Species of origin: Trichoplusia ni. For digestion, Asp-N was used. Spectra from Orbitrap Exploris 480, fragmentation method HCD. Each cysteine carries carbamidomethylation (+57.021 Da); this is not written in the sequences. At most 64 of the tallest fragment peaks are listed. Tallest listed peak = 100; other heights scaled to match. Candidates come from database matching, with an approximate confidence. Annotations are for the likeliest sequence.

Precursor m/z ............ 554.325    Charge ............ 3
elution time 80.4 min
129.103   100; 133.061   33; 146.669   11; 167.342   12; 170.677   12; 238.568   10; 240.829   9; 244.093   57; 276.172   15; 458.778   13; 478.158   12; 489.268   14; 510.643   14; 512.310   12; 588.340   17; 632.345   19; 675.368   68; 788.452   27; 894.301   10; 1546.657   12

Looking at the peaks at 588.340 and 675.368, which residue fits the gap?
The observed gap, 87.028, agrees with the residue mass of serine (S), 87.032.

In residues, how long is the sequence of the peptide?
A total of 14 residues.

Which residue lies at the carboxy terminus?
It is lysine (K).

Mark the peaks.
489.268  y4
588.340  y5 +V
675.368  y6 +S
788.452  y7 +I
458.778  y8^2 +K
244.093  b2 +DQ
632.345  b5 +FKL
129.103  y1-18
276.172  internal-FK

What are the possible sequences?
{"DQFKLLKISVDQVK": "99%"}